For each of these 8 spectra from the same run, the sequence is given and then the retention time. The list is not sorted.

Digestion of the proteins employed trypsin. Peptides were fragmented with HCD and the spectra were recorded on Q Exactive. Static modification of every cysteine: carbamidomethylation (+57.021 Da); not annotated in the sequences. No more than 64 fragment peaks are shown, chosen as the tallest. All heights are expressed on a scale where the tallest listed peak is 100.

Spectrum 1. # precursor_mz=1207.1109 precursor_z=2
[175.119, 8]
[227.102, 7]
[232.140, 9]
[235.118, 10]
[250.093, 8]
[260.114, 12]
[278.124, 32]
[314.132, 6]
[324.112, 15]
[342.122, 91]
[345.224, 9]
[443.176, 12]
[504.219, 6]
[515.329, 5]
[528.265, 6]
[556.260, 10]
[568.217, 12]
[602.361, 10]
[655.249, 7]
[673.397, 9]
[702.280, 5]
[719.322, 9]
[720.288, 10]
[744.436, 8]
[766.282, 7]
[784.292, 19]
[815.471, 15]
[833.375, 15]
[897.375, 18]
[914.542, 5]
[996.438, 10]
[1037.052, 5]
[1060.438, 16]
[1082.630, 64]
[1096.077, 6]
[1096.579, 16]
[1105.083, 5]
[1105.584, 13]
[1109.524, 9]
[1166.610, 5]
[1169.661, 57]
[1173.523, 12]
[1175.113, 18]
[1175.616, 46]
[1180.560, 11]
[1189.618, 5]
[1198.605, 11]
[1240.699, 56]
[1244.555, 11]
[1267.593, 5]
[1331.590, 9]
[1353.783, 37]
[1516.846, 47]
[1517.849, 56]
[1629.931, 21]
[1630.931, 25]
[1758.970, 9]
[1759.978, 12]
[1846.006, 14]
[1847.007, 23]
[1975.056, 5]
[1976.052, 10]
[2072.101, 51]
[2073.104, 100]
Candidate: M(ox)GHPESEIYLASPAVAAASAVLGR
ID confidence: 99%
Peak labels: y1 at 175.119; y2 at 232.140; y3 at 345.224; y5 at 515.329; y6 at 602.361; y7 at 673.397; y8 at 744.436; y9 at 815.471; y10 at 914.542; y12 at 1082.630; y13 at 1169.661; y14 at 1240.699; y15 at 1353.783; y16 at 1516.846; y17 at 1629.931; y18 at 1758.970; y19 at 1846.006; y20 at 1975.056; y21 at 2072.101; y22 2+ at 1105.083; b3 at 342.122; b5 at 568.217; b6 at 655.249; b7 at 784.292; b8 at 897.375; b9 at 1060.438; b10 at 1173.523; b11 at 1244.555; b12 at 1331.590; y22-H2O 2+ at 1096.077; y22-NH3 2+ at 1096.579; b3-CH4SO at 278.124; b3-H2O at 324.112; b5-CH4SO at 504.219; b7-H2O at 766.282; b8-CH4SO at 833.375; b9-CH4SO at 996.438; b10-CH4SO at 1109.524; b11-CH4SO at 1180.560; b12-CH4SO at 1267.593; parent-CH4SO 2+ at 1175.113; parent-NH3 2+ at 1198.605; internal PE at 227.102; internal HP at 235.118; internal PES at 314.132; internal PESE at 443.176; internal PESEI at 556.260; internal PESEIY at 719.322; y22 2+ isotope at 1105.584; parent-CH4SO 2+ isotope at 1175.616; y16 isotope at 1517.849; y17 isotope at 1630.931; y18 isotope at 1759.978; y19 isotope at 1847.007; y20 isotope at 1976.052; y21 isotope at 2073.104
Eluted at 38.6 min

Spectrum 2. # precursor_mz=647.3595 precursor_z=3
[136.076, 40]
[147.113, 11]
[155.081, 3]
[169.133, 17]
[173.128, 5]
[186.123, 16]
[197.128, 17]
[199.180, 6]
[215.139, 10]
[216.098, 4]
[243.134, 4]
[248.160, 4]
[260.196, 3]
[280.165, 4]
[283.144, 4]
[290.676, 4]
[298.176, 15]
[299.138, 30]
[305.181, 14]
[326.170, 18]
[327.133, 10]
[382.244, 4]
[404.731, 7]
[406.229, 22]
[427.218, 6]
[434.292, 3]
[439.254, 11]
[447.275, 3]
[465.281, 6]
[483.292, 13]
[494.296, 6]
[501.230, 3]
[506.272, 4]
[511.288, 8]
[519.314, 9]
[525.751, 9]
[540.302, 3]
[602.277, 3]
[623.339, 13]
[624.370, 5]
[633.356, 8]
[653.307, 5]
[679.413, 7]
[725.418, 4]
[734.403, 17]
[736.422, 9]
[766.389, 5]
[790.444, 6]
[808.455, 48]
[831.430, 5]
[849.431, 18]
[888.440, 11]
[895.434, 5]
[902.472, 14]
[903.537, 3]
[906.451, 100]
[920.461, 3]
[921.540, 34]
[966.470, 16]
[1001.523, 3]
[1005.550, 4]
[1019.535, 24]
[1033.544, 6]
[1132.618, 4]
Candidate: GKPVTPVEIIGDTNLTGTK
ID confidence: 99%
Peak labels: y1 at 147.113; y2 at 248.160; y3 at 305.181; y4 at 406.229; y5 at 519.314; y6 at 633.356; y7 at 734.403; y8 at 849.431; y9 at 906.451; y10 at 1019.535; y11 at 1132.618; b2 at 186.123; b4 at 382.244; b5 at 483.292; b6 2+ at 290.676; b7 at 679.413; b8 at 808.455; b8 2+ at 404.731; b9 at 921.540; y9-H2O at 888.440; y10-H2O at 1001.523; b5-H2O at 465.281; b8-H2O at 790.444; b9-H2O at 903.537; internal PV-CO at 169.133; internal PV at 197.128; internal LT at 215.139; internal TN at 216.098; internal EI at 243.134; internal PVT-H2O at 280.165; internal PVT at 298.176; internal PVE at 326.170; internal TPVE at 427.218; internal PVEI at 439.254; internal PVTPV at 494.296; internal PVTPVE at 623.339
Eluted at 22.7 min

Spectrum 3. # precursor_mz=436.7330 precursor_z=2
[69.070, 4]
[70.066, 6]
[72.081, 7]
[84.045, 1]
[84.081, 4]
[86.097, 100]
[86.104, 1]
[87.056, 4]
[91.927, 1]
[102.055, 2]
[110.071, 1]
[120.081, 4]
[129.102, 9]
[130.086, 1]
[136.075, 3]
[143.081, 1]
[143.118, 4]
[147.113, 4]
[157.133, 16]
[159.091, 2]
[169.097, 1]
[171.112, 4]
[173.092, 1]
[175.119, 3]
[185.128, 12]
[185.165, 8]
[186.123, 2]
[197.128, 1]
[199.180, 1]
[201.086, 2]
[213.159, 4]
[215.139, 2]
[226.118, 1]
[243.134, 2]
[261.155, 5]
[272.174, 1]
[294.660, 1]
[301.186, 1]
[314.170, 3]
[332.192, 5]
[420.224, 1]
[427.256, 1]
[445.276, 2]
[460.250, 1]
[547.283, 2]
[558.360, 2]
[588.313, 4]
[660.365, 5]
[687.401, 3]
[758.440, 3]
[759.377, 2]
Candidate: IGNPASWK
ID confidence: 98%
Peak labels: y1 at 147.113; y3 at 420.224; y5 at 588.313; y5 2+ at 294.660; y7 at 759.377; b2 at 171.112; y1-H2O at 129.102; y1-NH3 at 130.086; a2 at 143.118; internal PA at 169.097; immonium P at 70.066; immonium K-NH3 at 84.081; immonium L/I at 86.097; immonium N at 87.056; immonium W at 159.091
Eluted at 13.6 min

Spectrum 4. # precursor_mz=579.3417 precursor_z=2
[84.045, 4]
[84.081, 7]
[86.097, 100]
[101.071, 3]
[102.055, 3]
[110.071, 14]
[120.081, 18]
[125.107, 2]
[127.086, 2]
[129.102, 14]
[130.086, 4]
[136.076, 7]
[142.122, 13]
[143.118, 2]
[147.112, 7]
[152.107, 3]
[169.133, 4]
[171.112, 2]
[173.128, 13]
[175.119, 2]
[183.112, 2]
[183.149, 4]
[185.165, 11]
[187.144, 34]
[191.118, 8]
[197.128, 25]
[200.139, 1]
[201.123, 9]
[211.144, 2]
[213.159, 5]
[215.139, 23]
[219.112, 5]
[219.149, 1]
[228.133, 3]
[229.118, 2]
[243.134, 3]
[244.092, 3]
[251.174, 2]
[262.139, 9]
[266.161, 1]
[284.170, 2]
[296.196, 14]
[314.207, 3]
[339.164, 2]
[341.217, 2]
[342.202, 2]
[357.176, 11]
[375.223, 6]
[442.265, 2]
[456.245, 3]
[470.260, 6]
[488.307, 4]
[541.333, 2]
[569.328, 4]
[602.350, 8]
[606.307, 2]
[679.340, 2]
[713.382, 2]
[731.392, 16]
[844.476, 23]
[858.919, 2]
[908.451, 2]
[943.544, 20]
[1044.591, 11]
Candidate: ITVIENLLDK
ID confidence: 99%
Peak labels: y1 at 147.112; y2 at 262.139; y3 at 375.223; y4 at 488.307; y5 at 602.350; y6 at 731.392; y7 at 844.476; y8 at 943.544; y9 at 1044.591; b2 at 215.139; b3 at 314.207; y1-H2O at 129.102; y1-NH3 at 130.086; y6-H2O at 713.382; b2-H2O at 197.128; b3-H2O at 296.196; a2 at 187.144; internal TV-CO at 173.128; internal TV-H2O at 183.112; internal VI-CO at 185.165; internal NL-CO at 200.139; internal TV at 201.123; internal VI at 213.159; internal NL at 228.133; internal LD at 229.118; internal IE at 243.134; internal EN at 244.092; internal IEN-H2O at 339.164; internal NLL at 341.217; internal VIE at 342.202; internal IEN at 357.176; internal VIEN at 456.245; internal IENL at 470.260; immonium E-H2O at 84.045; immonium K-NH3 at 84.081; immonium L/I at 86.097; immonium E at 102.055
Eluted at 30.7 min

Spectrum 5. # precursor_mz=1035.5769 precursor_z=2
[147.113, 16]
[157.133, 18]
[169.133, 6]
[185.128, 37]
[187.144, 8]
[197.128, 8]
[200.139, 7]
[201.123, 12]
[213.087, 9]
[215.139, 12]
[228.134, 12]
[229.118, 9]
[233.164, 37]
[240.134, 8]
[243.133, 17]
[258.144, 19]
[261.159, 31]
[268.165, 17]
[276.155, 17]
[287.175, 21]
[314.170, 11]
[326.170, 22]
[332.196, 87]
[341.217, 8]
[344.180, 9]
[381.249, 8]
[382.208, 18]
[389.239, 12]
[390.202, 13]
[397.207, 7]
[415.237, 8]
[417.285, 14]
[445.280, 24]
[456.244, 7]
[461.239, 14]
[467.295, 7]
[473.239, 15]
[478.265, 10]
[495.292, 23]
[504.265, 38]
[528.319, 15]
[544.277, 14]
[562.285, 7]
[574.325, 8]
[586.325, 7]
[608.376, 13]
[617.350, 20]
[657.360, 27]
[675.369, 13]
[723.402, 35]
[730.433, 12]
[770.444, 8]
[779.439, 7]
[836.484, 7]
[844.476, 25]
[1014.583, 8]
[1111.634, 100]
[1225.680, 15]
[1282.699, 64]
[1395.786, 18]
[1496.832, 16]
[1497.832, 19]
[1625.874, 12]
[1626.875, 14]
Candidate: AIFIETIGNPGINLIDIEK
ID confidence: 99%
Peak labels: y1 at 147.113; y2 at 276.155; y3 at 389.239; y4 at 504.265; y5 at 617.350; y6 at 730.433; y7 at 844.476; y9 at 1014.583; y10 at 1111.634; y11 at 1225.680; y12 at 1282.699; y13 at 1395.786; y14 at 1496.832; y15 at 1625.874; b2 at 185.128; b3 at 332.196; b4 at 445.280; b5 at 574.325; b6 at 675.369; y2-H2O at 258.144; b6-H2O at 657.360; b7-H2O at 770.444; a2 at 157.133; a4 at 417.285; internal TI-CO at 187.144; internal TI-H2O at 197.128; internal IN-CO at 200.139; internal ID-CO at 201.123; internal TI at 215.139; internal IN at 228.134; internal ID at 229.118; internal IF-CO at 233.164; internal IE at 243.133; internal IF at 261.159; internal PGI at 268.165; internal IET-H2O at 326.170; internal INL at 341.217; internal IET at 344.180; internal IGNP at 382.208; internal FIE at 390.202; internal NLID at 456.244; internal PGINL at 495.292; internal PGINLI at 608.376; y14 isotope at 1497.832; y15 isotope at 1626.875
Eluted at 52.2 min

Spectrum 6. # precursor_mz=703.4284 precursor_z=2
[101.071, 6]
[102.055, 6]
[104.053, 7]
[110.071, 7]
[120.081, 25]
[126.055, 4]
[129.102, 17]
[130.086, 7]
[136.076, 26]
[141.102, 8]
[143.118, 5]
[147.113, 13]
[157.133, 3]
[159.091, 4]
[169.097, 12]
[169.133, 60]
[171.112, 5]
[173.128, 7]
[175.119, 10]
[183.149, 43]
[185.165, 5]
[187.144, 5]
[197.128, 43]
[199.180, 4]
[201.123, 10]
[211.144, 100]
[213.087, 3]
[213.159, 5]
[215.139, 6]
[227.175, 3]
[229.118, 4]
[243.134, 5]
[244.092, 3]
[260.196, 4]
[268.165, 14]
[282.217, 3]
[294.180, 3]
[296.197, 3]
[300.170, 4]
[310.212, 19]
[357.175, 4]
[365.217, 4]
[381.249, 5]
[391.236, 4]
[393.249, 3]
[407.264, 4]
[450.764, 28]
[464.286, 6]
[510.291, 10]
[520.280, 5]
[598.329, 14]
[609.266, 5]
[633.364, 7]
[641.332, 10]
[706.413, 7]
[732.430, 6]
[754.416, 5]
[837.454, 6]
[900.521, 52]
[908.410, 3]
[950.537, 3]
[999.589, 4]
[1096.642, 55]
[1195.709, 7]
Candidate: LPVPVPAVLEMLK
ID confidence: 99%
Peak labels: y1 at 147.113; y2 at 260.196; y3 at 391.236; y4 at 520.280; y5 at 633.364; y6 at 732.430; y8 at 900.521; y8 2+ at 450.764; y9 at 999.589; y10 at 1096.642; y11 at 1195.709; b2 at 211.144; b3 at 310.212; b4 at 407.264; y1-H2O at 129.102; y1-NH3 at 130.086; a2 at 183.149; a3 at 282.217; internal PA-CO at 141.102; internal AV-CO at 143.118; internal PA at 169.097; internal PV-CO at 169.133; internal AV at 171.112; internal VL-CO at 185.165; internal PV at 197.128; internal VL at 213.159; internal LE-CO at 215.139; internal LE at 243.134; internal VPA at 268.165; internal PVP at 294.180; internal VPV at 296.197; internal PVPA at 365.217; internal PAVL at 381.249; internal PVPV at 393.249; internal PVPAV at 464.286; internal PAVLE at 510.291; internal PAVLEM at 641.332; immonium E at 102.055; immonium M at 104.053
Eluted at 51.4 min

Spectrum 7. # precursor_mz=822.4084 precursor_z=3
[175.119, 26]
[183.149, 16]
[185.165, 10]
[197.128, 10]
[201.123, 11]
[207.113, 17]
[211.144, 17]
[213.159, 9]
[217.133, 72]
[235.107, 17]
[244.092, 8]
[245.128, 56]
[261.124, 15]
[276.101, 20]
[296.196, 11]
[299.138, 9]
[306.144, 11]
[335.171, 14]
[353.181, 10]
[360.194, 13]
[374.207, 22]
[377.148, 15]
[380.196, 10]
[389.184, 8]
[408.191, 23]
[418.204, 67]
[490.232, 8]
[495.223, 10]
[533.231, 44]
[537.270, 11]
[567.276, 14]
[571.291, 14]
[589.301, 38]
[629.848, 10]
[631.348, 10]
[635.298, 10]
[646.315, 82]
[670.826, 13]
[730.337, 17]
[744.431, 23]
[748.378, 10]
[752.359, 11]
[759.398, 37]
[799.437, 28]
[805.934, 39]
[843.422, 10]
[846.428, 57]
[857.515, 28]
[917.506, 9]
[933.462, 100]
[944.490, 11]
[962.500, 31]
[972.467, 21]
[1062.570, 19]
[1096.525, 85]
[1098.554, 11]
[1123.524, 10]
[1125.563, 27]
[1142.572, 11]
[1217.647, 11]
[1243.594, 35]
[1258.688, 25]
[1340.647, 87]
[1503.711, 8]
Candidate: VLM(ox)QTPIYYPFYSSILDNER
ID confidence: 99%
Peak labels: y1 at 175.119; y3 at 418.204; y4 at 533.231; y5 at 646.315; y6 at 759.398; y7 at 846.428; y8 at 933.462; y9 at 1096.525; y10 at 1243.594; y11 at 1340.647; y11 2+ at 670.826; y12 at 1503.711; y12 2+ at 752.359; b2 at 213.159; b3 at 360.194; b5 at 589.301; b7 at 799.437; b8 at 962.500; b9 at 1125.563; b3-CH4SO at 296.196; b5-H2O at 571.291; b8-H2O at 944.490; a2 at 185.165; internal PI-CO at 183.149; internal SI at 201.123; internal PI at 211.144; internal PF-CO at 217.133; internal NE at 244.092; internal PF at 245.128; internal LM(ox) at 261.124; internal M(ox)Q at 276.101; internal PIY at 374.207; internal M(ox)QT at 377.148; internal LM(ox)Q at 389.184; internal YPF at 408.191; internal LM(ox)QT at 490.232; internal PFYS at 495.223; internal PIYY at 537.270
Likely co-fragmented peptide: M(ox)KELLLIPGPTPVSEEVLSALSK (3+, m/z 823.13): b5 at 631.348; b6 at 744.431; b7 at 857.515; y10 at 1062.570; y12 at 1258.688
Eluted at 47.0 min

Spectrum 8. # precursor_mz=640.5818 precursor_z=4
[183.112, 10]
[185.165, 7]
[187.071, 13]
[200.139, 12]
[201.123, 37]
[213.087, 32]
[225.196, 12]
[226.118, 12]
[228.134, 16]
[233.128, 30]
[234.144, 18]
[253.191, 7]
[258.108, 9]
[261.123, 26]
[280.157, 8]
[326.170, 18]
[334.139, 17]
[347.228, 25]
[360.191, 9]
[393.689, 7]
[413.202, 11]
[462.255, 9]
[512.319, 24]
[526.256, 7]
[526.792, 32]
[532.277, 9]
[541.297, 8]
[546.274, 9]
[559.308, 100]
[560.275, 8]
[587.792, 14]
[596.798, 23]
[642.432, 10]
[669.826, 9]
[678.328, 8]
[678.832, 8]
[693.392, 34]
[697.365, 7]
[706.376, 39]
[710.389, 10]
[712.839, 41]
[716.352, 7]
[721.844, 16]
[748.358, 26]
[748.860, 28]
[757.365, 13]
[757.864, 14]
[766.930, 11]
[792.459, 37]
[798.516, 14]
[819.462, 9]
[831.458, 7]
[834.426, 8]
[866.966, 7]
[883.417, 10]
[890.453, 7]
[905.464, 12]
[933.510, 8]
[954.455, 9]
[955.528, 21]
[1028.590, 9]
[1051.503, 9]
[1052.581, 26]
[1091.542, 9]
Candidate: FADLHLHAWTYSALNLFPDLSK
ID confidence: 99%
Peak labels: y2 at 234.144; y3 at 347.228; y4 at 462.255; y5 at 559.308; y5 2+ at 280.157; y6 at 706.376; y7 at 819.462; y8 at 933.510; b3 at 334.139; b6 at 697.365; b7 at 834.426; b8 at 905.464; b9 at 1091.542; b9 2+ at 546.274; b10 2+ at 596.798; b11 2+ at 678.328; b12 2+ at 721.844; b13 2+ at 757.365; y5-H2O at 541.297; b10-H2O 2+ at 587.792; b12-H2O 2+ at 712.839; b13-H2O 2+ at 748.358; internal LS-H2O at 183.112; internal AD at 187.071; internal LN-CO at 200.139; internal LS at 201.123; internal PD at 213.087; internal LN at 228.134; internal PDL at 326.170; internal PDLS at 413.202; b11 2+ isotope at 678.832; b13-H2O 2+ isotope at 748.860; b13 2+ isotope at 757.864
Eluted at 46.0 min